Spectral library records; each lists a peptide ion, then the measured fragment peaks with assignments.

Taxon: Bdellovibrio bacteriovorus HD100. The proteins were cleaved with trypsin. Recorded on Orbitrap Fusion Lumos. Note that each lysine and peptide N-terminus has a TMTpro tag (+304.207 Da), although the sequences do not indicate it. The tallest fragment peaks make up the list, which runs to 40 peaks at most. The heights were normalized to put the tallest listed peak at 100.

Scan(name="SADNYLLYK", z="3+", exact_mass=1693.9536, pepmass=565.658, m_z=np.array([136.08, 226.82, 230.08, 230.17, 233.18, 249.16, 277.15, 289.66, 305.21, 307.69, 346.68, 388.29, 392.25, 396.70, 405.70, 414.21, 419.70, 428.21, 450.32, 451.32, 462.24, 463.28, 480.31, 578.31, 613.38, 614.38, 615.28, 664.36, 675.33, 691.35, 692.35, 727.47, 759.42, 827.42, 840.55, 854.41, 855.41, 940.50, 968.50, 1081.59]), int=np.array([50.1, 9.6, 1.6, 3.3, 2.4, 3.6, 1.3, 1.9, 4.4, 1.3, 2.2, 3.4, 7.1, 1.4, 2.8, 2.0, 1.4, 4.9, 2.0, 44.7, 1.5, 7.4, 1.3, 23.9, 2.8, 64.4, 1.2, 4.5, 1.4, 4.5, 100.0, 27.7, 1.6, 19.9, 2.6, 2.7, 61.6, 3.2, 13.2, 1.3]), annotation=["Imm-Y", "", "internal DN", "", "", "internal YL-CO", "internal YL", "", "whole tag", "y2++", "", "", "b1", "", "", "", "", "", "", "y1", "", "b2", "", "b3", "", "y2", "", "a4", "b4-NH3", "", "b4", "y3", "", "a5", "y4", "", "b5", "a6", "b6", "b7"])
Estimated confidence: 99%

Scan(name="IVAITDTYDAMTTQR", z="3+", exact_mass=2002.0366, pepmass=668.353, m_z=np.array([120.08, 136.08, 175.12, 189.09, 217.08, 226.81, 226.83, 286.15, 300.12, 305.21, 351.25, 380.14, 390.30, 392.25, 392.76, 401.77, 404.22, 418.30, 451.32, 505.27, 505.33, 517.37, 588.40, 620.36, 636.31, 637.42, 640.40, 701.49, 707.35, 802.53, 822.38, 881.47, 917.56, 954.47, 985.44, 1000.60, 1086.49, 1087.49, 1201.52, 1302.56]), int=np.array([4.3, 12.9, 5.7, 4.0, 10.6, 8.4, 13.2, 4.0, 7.4, 4.6, 4.4, 4.6, 8.3, 4.7, 7.4, 9.8, 8.6, 28.0, 12.2, 20.7, 11.3, 37.6, 100.0, 5.9, 19.4, 6.7, 4.8, 37.5, 34.9, 8.5, 35.9, 4.6, 10.0, 6.0, 13.0, 4.6, 5.2, 5.6, 5.2, 5.2]), annotation=["", "Imm-Y", "y1", "internal TD-CO", "internal TD", "", "", "y2-NH3", "", "whole tag", "", "internal DTY", "a1", "", "", "", "y3", "b1", "", "y4", "", "b2", "b3", "", "y5", "", "", "b4", "y6", "b5", "y7", "", "b6", "", "y8", "b7-H2O", "y9", "y9 isotope", "y10", "y11"])
Estimated confidence: 99%

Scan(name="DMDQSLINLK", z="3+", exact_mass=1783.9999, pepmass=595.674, m_z=np.array([221.33, 224.32, 226.82, 226.83, 305.22, 333.66, 342.17, 355.07, 385.10, 420.24, 423.19, 432.20, 441.20, 451.32, 475.00, 526.63, 551.28, 564.40, 661.42, 666.31, 678.45, 717.41, 745.25, 794.37, 863.39, 866.46, 881.39, 994.48, 1035.62, 1155.85]), int=np.array([6.6, 6.4, 100.0, 30.9, 8.3, 7.3, 8.8, 6.5, 7.1, 12.1, 8.8, 37.1, 6.5, 83.0, 8.3, 7.0, 18.1, 25.3, 11.7, 27.4, 36.4, 11.0, 7.4, 13.6, 37.5, 7.8, 32.6, 14.2, 7.5, 8.1]), annotation=["", "", "", "", "whole tag", "", "", "", "", "b1", "", "", "", "y1", "", "", "b2", "y2", "y3-NH3", "b3", "y3", "", "", "b4", "b5-H2O", "", "b5", "b6", "", ""])
Estimated confidence: 99%

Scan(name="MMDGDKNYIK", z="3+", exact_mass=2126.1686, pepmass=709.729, m_z=np.array([226.82, 226.84, 230.17, 233.18, 305.21, 323.23, 388.29, 392.25, 436.25, 451.32, 564.41, 587.70, 637.41, 675.36, 682.32, 695.45, 700.86, 704.06, 723.43, 768.39, 782.39, 846.46, 854.37, 893.46, 894.52, 948.01, 975.01, 983.52, 986.53, 1112.67, 1155.86, 1261.69, 1284.70, 1285.72, 1733.88, 1787.86, 1804.91, 1812.91, 1816.94, 1818.95]), int=np.array([100.0, 6.6, 20.8, 19.0, 22.9, 13.8, 12.2, 6.8, 14.4, 61.3, 26.7, 6.9, 14.7, 11.2, 27.7, 6.7, 11.4, 15.5, 18.4, 7.4, 13.8, 11.2, 21.3, 7.1, 8.8, 11.6, 13.1, 87.5, 32.7, 10.3, 8.2, 6.2, 9.0, 7.4, 6.8, 9.4, 40.3, 10.6, 17.7, 17.5]), annotation=["", "", "", "", "whole tag", "", "", "", "b1", "y1", "y2", "", "y5++", "", "b3", "", "b7++", "precursor-NH3+++", "y7++", "", "b8++", "y9++", "b5", "", "", "", "", "", "", "", "", "", "", "", "", "", "", "", "", ""])
Estimated confidence: 99%